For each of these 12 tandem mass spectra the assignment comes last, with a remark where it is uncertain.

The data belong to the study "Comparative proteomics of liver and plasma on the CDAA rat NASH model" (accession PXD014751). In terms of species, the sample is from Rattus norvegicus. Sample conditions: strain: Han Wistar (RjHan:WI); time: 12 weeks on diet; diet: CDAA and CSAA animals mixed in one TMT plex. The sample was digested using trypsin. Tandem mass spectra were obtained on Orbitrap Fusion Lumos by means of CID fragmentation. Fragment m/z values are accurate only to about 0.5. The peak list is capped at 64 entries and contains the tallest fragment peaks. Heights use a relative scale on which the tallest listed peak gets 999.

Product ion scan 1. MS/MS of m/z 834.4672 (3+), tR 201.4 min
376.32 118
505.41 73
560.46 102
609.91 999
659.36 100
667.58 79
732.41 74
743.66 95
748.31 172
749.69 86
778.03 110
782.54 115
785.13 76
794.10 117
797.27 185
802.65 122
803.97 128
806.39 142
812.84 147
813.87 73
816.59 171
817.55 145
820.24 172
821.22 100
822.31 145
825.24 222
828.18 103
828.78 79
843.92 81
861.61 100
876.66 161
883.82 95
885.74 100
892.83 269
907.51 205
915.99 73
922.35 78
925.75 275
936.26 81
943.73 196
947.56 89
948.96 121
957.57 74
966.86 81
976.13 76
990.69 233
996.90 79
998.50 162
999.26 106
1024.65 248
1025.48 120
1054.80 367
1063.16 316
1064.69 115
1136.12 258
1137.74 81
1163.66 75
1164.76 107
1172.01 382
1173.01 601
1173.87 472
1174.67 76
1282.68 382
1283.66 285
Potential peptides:
1) (tmt)-YGASIGEFIDK(tmt)LNEEK(tmt) picked at isotope +1: confident
Modified residues: a TMT 6/10/11-plex tag on the N-terminus, a TMT 6/10/11-plex tag on K11 and a TMT 6/10/11-plex tag on K16; Backbone bonds with an ion: 9 of 15; Organism: Rattus norvegicus
Peak annotations:
- 376.32: y1
- 505.41: y2
- 609.91: y6^2
- 667.58: y7^2
- 748.31: y4
- 828.18: prec-H2O^3
- 861.61: y5
- 907.51: b7
- 990.69: y13^2
- 998.50: b14^2
- 1054.80: y15^2
- 1063.16: b15^2
- 1282.68: b10
- 1283.66: b10 13C

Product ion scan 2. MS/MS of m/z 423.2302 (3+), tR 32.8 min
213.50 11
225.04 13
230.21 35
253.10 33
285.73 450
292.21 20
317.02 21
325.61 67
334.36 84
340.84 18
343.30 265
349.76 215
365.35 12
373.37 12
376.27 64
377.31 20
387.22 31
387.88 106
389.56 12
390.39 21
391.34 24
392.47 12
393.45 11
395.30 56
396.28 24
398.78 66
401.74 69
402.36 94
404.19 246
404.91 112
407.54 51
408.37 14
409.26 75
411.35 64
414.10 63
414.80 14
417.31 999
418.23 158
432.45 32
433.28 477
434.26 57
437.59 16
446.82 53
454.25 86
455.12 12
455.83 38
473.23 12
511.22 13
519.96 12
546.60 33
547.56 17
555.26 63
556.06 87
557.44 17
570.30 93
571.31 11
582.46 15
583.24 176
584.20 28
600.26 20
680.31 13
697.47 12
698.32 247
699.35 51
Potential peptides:
1) (tmt)-SHEDHGK(tmt): confident
Modified residues: a TMT 6/10/11-plex tag on the N-terminus and a TMT 6/10/11-plex tag on K7; Backbone bonds with an ion: 5 of 6; Organism: Rattus norvegicus
Peak annotations:
- 285.73: y3^2
- 334.36: y4-H2O^2
- 343.30: y4^2
- 349.76: b4^2
- 376.27: y1
- 377.31: y1 13C
- 417.31: prec-H2O^3
- 433.28: y2
- 434.26: y2 13C
- 446.82: b6^2
- 454.25: b2
- 455.12: b2 13C
- 555.26: a3
- 570.30: y3
- 571.31: y3 13C
- 583.24: b3
- 584.20: b3 13C
- 698.32: b4
- 699.35: b4 13C

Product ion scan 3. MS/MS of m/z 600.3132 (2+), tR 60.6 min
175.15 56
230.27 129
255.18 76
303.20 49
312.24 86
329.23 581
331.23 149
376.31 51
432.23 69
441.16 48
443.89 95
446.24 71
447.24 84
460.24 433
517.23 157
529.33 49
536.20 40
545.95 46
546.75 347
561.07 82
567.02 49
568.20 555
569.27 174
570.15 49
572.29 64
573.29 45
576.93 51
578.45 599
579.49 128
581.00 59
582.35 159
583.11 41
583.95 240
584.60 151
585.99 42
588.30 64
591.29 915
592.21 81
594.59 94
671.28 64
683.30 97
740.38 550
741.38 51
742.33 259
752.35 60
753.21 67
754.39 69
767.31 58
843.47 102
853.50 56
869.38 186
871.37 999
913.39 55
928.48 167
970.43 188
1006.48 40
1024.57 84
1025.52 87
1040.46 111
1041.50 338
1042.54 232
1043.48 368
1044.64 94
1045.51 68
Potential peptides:
1) (tmt)-TEGPGAEGPR: confident
Modified residues: a TMT 6/10/11-plex tag on the N-terminus; Backbone bonds with an ion: 8 of 9
Peak annotations:
- 175.15: y1
- 255.18: y2-NH3
- 303.20: a1
- 312.24: y3-NH3
- 329.23: y3
- 331.23: b1
- 432.23: a2
- 441.16: y4-NH3
- 460.24: b2
- 517.23: b3
- 529.33: y5
- 591.29: prec-H2O^2
- 671.28: b5
- 683.30: y7
- 740.38: y8
- 741.38: y8 13C
- 742.33: b6
- 843.47: a7
- 853.50: b7-H2O
- 869.38: y9
- 871.37: b7
- 928.48: b8
- 1025.52: b9

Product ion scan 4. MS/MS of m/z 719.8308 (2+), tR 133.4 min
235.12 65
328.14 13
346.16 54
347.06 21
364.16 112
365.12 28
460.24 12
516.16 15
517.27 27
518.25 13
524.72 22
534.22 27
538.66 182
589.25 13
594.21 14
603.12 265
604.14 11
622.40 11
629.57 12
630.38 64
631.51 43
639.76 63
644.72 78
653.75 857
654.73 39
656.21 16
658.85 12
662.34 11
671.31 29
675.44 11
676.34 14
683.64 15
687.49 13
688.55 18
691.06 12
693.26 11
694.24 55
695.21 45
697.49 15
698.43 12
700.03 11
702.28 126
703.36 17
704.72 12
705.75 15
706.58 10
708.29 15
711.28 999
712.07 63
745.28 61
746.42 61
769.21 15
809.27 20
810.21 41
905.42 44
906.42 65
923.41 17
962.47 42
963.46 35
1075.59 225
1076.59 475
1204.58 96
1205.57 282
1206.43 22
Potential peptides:
1) (tmt)-GTELDC(cam)GIETD: confident
Modified residues: a TMT 6/10/11-plex tag on the N-terminus and carbamidomethylation on C6; Backbone bonds with an ion: 7 of 10; Organism: Rattus norvegicus
Peak annotations:
- 235.12: y2
- 346.16: y3-H2O
- 364.16: y3
- 365.12: y3 13C
- 517.27: b3
- 534.22: y5
- 630.38: b4
- 694.24: y6
- 745.28: b5
- 809.27: y7
- 905.42: b6
- 962.47: b7
- 1075.59: b8
- 1204.58: b9

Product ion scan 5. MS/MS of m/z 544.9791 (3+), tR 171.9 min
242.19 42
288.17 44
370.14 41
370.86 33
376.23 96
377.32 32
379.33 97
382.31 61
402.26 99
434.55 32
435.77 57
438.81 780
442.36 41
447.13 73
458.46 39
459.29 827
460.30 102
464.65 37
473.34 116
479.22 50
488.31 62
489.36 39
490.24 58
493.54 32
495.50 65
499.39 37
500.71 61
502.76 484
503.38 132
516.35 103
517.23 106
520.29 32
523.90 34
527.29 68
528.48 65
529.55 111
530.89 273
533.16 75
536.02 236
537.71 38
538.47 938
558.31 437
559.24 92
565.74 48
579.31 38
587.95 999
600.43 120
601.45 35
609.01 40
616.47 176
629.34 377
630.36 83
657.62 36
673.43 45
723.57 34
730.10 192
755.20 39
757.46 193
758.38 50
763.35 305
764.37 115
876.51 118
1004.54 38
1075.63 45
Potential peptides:
1) (tmt)-LGAEYLQAVGNIR: confident
Modified residues: a TMT 6/10/11-plex tag on the N-terminus; Backbone bonds with an ion: 9 of 12
Peak annotations:
- 288.17: y2
- 379.33: y7^2
- 402.26: y3
- 435.77: y8^2
- 438.81: b6^2
- 459.29: y4
- 460.30: y4 13C
- 502.76: b7^2
- 517.23: y9^2
- 529.55: b8-H2O^2
- 538.47: b8^2
- 558.31: y5
- 559.24: y5 13C
- 587.95: b9^2
- 600.43: b4
- 601.45: b4 13C
- 616.47: b10^2
- 629.34: y6
- 630.36: y6 13C
- 673.43: b11^2
- 730.10: b12^2
- 757.46: y7
- 758.38: y7 13C
- 763.35: b5
- 764.37: b5 13C
- 876.51: b6
- 1004.54: b7
- 1075.63: b8

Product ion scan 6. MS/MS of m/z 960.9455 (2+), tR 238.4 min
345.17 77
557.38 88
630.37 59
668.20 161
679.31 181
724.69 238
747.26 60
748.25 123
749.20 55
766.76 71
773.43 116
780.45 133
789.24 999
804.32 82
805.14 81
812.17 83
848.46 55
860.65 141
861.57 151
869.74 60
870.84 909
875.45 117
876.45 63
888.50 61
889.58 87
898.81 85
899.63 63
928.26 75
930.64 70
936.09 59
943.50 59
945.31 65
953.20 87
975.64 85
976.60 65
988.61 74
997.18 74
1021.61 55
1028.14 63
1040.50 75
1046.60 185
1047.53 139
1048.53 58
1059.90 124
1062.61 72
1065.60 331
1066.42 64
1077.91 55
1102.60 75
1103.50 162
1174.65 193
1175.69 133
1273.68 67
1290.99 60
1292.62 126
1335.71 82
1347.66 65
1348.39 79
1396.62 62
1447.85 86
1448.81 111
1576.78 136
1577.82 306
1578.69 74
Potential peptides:
1) (tmt)-LDVDTSWQC(cam)LEYY: probable
Modified residues: a TMT 6/10/11-plex tag on the N-terminus and carbamidomethylation on C9; Backbone bonds with an ion: 7 of 12; Organism: Rattus norvegicus
Peak annotations:
- 345.17: y2
- 557.38: b3
- 747.26: y5
- 773.43: b5
- 860.65: b6
- 875.45: y6
- 876.45: y6 13C
- 1046.60: b7
- 1047.53: b7 13C
- 1174.65: b8
- 1175.69: b8 13C
- 1347.66: y10-NH3
- 1447.85: b10
- 1576.78: b11

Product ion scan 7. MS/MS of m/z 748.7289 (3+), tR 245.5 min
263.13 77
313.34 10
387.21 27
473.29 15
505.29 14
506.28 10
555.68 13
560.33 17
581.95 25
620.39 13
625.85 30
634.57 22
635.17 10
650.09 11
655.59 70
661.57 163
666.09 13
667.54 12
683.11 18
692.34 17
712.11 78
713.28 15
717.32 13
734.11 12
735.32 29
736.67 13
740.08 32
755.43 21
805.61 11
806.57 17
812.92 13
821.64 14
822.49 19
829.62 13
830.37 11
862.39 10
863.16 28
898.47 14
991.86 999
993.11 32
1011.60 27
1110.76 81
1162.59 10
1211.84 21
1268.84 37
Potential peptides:
1) (tmt)-ANPGFSMLDFLSDK(tmt)PF: probable
Modified residues: a TMT 6/10/11-plex tag on the N-terminus and a TMT 6/10/11-plex tag on K14; Backbone bonds with an ion: 4 of 15
Peak annotations:
- 263.13: y2
- 387.21: a2
- 581.95: b9^2
- 661.57: b14^3
- 712.11: b11^2
- 735.32: y4
- 755.43: b12^2
- 991.86: b14^2

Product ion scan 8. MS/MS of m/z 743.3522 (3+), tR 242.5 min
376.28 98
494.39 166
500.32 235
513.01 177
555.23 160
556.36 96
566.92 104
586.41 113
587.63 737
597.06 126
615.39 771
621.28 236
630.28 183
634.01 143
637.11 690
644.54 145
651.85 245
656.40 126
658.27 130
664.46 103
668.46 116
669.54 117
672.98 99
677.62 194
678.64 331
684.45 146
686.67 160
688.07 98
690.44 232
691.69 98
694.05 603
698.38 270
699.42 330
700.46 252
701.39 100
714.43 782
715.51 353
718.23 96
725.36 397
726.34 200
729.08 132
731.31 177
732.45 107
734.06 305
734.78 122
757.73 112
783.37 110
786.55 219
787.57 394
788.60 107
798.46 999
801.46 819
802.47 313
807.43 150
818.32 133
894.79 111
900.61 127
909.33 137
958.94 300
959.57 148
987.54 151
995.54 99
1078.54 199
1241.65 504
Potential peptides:
1) (tmt)-FLGWDDDYWSVDPLDR: probable
Modified residues: a TMT 6/10/11-plex tag on the N-terminus; Backbone bonds with an ion: 6 of 15; Organism: Rattus norvegicus
Peak annotations:
- 494.39: y8^2
- 500.32: y4
- 615.39: y5
- 621.28: b8^2
- 714.43: y6
- 715.51: y6 13C
- 798.46: b11-H2O^2
- 801.46: y7
- 802.47: y7 13C
- 807.43: b11^2
- 987.54: y8
- 1078.54: b7
- 1241.65: b8

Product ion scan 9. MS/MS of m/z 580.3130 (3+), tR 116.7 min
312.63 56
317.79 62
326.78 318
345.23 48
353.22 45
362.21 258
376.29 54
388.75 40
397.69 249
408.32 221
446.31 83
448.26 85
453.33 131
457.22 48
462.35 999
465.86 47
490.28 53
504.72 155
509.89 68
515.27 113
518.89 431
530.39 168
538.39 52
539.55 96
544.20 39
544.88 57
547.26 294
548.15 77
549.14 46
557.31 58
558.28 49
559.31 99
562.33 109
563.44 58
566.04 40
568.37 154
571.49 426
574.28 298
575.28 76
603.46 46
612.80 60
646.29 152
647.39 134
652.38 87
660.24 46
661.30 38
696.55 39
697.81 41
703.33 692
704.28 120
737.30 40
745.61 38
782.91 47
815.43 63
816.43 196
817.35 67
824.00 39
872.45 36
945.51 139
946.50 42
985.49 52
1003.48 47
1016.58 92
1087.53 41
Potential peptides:
1) (tmt)-IGN(deam)HAAEIGAETIGR: probable
Modified residues: a TMT 6/10/11-plex tag on the N-terminus and deamidation on N3; Backbone bonds with an ion: 10 of 14; Organism: Rattus norvegicus
Peak annotations:
- 326.78: b4^2
- 345.23: y3
- 362.21: b5^2
- 397.69: b6^2
- 446.31: y4
- 453.33: b7-H2O^2
- 462.35: b7^2
- 515.27: b3
- 518.89: b8^2
- 544.20: y11^2
- 547.26: b9^2
- 557.31: y5-H2O
- 612.80: y12^2
- 646.29: y6
- 652.38: b4
- 697.81: b12^2
- 703.33: y7
- 704.28: y7 13C
- 782.91: b14^2
- 816.43: y8
- 817.35: y8 13C
- 945.51: y9
- 946.50: y9 13C
- 1016.58: y10
- 1087.53: y11

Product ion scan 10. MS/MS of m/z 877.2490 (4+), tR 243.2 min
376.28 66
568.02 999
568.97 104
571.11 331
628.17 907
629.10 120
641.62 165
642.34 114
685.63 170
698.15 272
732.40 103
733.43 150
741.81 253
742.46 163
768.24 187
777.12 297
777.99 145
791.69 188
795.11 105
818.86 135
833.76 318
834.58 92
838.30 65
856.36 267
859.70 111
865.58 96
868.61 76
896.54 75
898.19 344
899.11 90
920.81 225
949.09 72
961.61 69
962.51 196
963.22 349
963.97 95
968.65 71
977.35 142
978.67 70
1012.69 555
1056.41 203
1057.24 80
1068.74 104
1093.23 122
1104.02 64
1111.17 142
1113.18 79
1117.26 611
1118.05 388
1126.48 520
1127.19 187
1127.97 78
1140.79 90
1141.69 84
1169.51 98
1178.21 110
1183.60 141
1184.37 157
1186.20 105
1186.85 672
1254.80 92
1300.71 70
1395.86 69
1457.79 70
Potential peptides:
1) (tmt)-TMSK(tmt)LDFLSALEEVIDNPFYK(tmt)K(tmt) picked at isotope +1: possible
2) (tmt)-TMSK(tmt)LDFLSALEEVIDN(deam)PFYK(tmt)K(tmt): unlikely
Either deamidation, or the instrument picked a heavier isotope.
Peak annotations (top candidate):
- 376.28: y1
- 568.02: b6^2
- 571.11: y5^2
- 628.17: y6^2
- 641.62: b7^2
- 685.63: y7^2
- 698.15: b8^2
- 733.43: y2
- 741.81: b9^2 or y8^2
- 777.12: b10^2
- 791.69: y9^2
- 833.76: b11^2
- 896.54: y3
- 898.19: b12^2
- 920.81: y11^2
- 962.51: b13^2
- 977.35: y12^2
- 1012.69: y13^2
- 1056.41: y14^2
- 1068.74: b15^2
- 1117.26: b16-H2O^2
- 1126.48: b16^2
- 1140.79: y5
- 1183.60: b17^2
- 1186.20: y16^2
- 1254.80: y6
- 1300.71: y18^2

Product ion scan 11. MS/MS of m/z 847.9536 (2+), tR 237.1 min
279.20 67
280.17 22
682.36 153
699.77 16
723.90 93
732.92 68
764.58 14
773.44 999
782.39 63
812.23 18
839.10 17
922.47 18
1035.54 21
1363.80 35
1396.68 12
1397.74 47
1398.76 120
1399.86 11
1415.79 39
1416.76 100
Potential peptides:
1) (tmt)-EYTEGLLDNVTVL: probable
Modified residues: a TMT 6/10/11-plex tag on the N-terminus; Backbone bonds with an ion: 3 of 12; Organism: Rattus norvegicus
Peak annotations:
- 773.44: y7
- 922.47: b6
- 1035.54: b7
- 1363.80: b10

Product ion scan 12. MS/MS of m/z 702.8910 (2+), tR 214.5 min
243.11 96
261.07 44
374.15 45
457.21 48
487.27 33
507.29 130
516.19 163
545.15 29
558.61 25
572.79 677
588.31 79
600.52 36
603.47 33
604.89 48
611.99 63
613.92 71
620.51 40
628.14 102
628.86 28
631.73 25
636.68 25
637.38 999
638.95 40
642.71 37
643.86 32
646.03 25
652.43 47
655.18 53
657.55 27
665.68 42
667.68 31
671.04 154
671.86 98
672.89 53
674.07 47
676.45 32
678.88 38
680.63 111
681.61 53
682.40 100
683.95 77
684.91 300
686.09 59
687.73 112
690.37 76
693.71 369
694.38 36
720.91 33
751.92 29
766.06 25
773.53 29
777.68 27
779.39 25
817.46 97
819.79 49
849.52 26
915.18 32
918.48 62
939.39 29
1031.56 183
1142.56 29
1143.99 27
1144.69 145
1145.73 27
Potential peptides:
1) (tmt)-GTSNEVTLLEL: confident
Modified residues: a TMT 6/10/11-plex tag on the N-terminus; Backbone bonds with an ion: 4 of 10; Organism: Rattus norvegicus
Peak annotations:
- 243.11: y2-H2O
- 261.07: y2
- 374.15: y3
- 457.21: b3-H2O
- 487.27: y4
- 588.31: y5
- 690.37: a5
- 693.71: prec-H2O^2
- 817.46: b6
- 918.48: b7
- 1031.56: b8
- 1144.69: b9
- 1145.73: b9 13C